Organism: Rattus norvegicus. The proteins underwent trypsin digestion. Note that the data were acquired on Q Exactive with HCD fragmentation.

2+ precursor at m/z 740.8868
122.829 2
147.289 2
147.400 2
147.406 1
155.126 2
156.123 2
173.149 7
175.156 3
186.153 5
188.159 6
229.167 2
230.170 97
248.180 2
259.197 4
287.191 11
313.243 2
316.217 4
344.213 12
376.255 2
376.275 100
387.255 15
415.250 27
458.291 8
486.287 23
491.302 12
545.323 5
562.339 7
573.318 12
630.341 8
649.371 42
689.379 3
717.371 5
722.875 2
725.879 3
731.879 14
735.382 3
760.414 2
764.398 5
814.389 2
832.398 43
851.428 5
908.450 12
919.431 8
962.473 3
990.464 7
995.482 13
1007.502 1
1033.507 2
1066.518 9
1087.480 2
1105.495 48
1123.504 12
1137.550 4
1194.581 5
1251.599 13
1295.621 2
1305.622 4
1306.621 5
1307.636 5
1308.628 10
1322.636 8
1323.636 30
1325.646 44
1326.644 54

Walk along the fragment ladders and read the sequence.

The precursor appears at m/z 740.8868 with charge 2+; its neutral mass is 1479.759 Da.

y ions in order from the C-terminus, measured from water plus a proton (19.018):
y1 376.275: +357.257 = K(+229.16)
y2 491.302: +115.027 = D
y3 562.339: +71.037 = A
y4 649.371: +87.032 = S
y5 764.398: +115.027 = D
y6 851.428: +87.030 = S
y7 908.450: +57.022 = G
y8 995.482: +87.032 = S
y9 1066.518: +71.036 = A
y10 1137.550: +71.032 = A
y11 1194.581: +57.031 = G
From the last y ion to the whole peptide (MH+): 286.19 = G with the terminal +229.16

Series: b; read from: N-terminus; start: a proton (1.007):
b1 287.191: +286.184 = G with the terminal +229.16
b2 344.213: +57.022 = G
b3 415.250: +71.037 = A
b4 486.287: +71.037 = A
b5 573.318: +87.031 = S
b6 630.341: +57.023 = G
b7 717.371: +87.030 = S
b8 832.398: +115.027 = D
b9 919.431: +87.033 = S
b10 990.464: +71.033 = A
b11 1105.495: +115.031 = D
Delta (MH+ - H2O - last b): 357.26 = K(+229.16)

The matching sequence is [+229.1629]-GGAASGSDSADK[+229.1629], which has a calculated mass of 1479.757 Da.

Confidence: almost certain, 99%
Assignments: 230.17 (intact tag), 259.20 (a1), 287.19 (b1), 316.22 (a2), 344.21 (b2), 376.28 (y1), 387.26 (a3), 415.25 (b3), 458.29 (a4), 486.29 (b4), 491.30 (y2), 545.32 (a5), 562.34 (y3), 573.32 (b5), 630.34 (b6), 649.37 (y4), 689.38 (a7), 717.37 (b7), 731.88 (precursor-H2O 2+), 764.40 (y5), 814.39 (b8-H2O), 832.40 (b8), 851.43 (y6), 908.45 (y7), 919.43 (b9), 962.47 (a10), 990.46 (b10), 995.48 (y8), 1066.52 (y9), 1087.48 (b11-H2O), 1105.50 (b11), 1137.55 (y10), 1194.58 (y11)